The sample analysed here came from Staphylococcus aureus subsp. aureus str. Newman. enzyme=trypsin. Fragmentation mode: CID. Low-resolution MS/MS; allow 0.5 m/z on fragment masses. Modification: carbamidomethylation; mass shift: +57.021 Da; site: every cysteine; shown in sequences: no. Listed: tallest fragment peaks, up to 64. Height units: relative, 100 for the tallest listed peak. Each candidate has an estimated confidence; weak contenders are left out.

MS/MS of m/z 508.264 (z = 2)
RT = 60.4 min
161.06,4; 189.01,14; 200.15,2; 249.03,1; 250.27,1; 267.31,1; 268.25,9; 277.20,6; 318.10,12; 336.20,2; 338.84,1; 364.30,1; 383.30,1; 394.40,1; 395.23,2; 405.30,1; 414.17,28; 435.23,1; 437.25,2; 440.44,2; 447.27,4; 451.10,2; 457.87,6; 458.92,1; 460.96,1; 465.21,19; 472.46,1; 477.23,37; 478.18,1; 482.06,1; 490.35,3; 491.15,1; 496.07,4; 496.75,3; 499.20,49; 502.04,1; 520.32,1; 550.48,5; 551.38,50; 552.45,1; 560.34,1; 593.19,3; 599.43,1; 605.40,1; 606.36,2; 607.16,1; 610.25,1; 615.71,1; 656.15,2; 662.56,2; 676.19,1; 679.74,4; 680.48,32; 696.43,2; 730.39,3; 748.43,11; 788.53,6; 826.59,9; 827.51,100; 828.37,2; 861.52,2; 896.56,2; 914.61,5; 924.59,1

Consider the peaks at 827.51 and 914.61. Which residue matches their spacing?
The spacing of 87.10 matches serine (S), whose residue mass is 87.03.

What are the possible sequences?
1. TSFEPADLK(+8) (0.99)

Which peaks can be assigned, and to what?
161.06  a(2)
189.01  b(2)
268.25  y(2)
318.10  b(3)-H2O
336.20  b(3)
414.17  y(7)++
447.27  b(4)-H2O
457.87  y(8)++
465.21  b(4)
499.20  precursor-H2O++
551.38  y(5)
552.45  y(5) isotope
662.56  y(6)-H2O
680.48  y(6)
730.39  b(7)-H2O
748.43  b(7)
827.51  y(7)
828.37  y(7) isotope
896.56  y(8)-H2O
914.61  y(8)